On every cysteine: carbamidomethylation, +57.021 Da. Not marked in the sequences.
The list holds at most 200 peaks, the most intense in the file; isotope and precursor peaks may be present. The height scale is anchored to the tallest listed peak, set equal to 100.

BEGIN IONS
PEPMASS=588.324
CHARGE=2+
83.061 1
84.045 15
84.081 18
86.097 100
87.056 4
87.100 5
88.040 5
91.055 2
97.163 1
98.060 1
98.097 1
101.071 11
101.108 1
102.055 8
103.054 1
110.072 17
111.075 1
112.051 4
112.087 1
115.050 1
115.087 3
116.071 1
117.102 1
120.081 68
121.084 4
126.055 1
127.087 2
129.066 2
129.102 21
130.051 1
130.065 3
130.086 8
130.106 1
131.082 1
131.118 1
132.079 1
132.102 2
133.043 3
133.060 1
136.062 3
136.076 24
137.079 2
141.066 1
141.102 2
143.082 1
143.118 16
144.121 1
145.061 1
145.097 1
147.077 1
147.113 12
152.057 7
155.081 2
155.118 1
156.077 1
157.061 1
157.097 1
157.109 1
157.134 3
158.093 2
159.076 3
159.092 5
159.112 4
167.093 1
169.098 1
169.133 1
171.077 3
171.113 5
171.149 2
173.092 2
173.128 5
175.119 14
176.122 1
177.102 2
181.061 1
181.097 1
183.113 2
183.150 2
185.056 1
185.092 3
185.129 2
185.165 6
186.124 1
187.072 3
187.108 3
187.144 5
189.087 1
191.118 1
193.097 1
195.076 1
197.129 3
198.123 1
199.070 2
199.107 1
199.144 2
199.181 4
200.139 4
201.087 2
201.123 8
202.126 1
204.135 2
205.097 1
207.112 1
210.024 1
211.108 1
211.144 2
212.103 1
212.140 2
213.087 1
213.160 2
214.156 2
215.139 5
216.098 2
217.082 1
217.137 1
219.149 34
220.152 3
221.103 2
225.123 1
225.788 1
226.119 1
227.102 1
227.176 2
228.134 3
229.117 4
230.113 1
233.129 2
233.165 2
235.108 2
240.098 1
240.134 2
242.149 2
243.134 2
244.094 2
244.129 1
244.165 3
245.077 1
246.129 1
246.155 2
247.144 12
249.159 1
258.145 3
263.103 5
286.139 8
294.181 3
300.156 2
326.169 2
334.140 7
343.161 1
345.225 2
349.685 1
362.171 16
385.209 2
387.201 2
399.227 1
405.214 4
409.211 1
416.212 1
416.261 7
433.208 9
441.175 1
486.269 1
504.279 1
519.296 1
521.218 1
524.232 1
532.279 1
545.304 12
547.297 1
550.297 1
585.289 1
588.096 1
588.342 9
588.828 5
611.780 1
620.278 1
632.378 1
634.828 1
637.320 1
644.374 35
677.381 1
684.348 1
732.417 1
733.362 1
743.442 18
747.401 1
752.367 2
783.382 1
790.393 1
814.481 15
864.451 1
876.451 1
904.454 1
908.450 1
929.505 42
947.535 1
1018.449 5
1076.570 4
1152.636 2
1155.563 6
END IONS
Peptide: VFDAVVEAVAR [99%]
PTMs: none; Chemical formula: C53H86N14O16; Monoisotopic mass: 1174.6346 Da; Bond coverage: 10 of 10; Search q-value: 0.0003; Protein match: Beta-secretase 2 (Bace2, Q9JL18); Residues: 311-321; Precursor neutral mass: 1174.633 Da; Order taken from the database: none
Annotated peaks:
- immonium E-H2O, 84.045
- immonium D, 88.040
- immonium E, 102.055
- immonium R-NH3, 112.087
- immonium F, 120.081
- immonium F isotope, 121.084
- y1-H2O, 157.109
- y1-NH3, 158.093
- y1, 175.119
- y1 isotope, 176.122
- a2, 219.149
- a2 isotope, 220.152
- internal-AVA, 242.149
- y2, 246.155
- b2, 247.144
- internal-DAV, 286.139
- internal-VEA, 300.156
- internal-FDA, 334.140
- y3, 345.225
- b3, 362.171
- internal-DAVV, 385.209
- internal-AVVE, 399.227
- a4, 405.214
- y4, 416.261
- b4, 433.208
- a5, 504.279
- b5, 532.279
- y5, 545.304
- y6, 644.374
- y7, 743.442
- y8, 814.481
- y9, 929.505
- y10, 1076.570

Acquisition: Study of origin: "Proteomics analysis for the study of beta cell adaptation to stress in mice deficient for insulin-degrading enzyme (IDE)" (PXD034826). Sample from Mus musculus. Sample details: strain: NOD; material: pancreatic islets. The peptides come from proteins digested with trypsin. Tandem mass spectra were obtained on timsTOF. Multiply charged fragments may be listed at their singly charged m/z, since the data were charge-deconvoluted.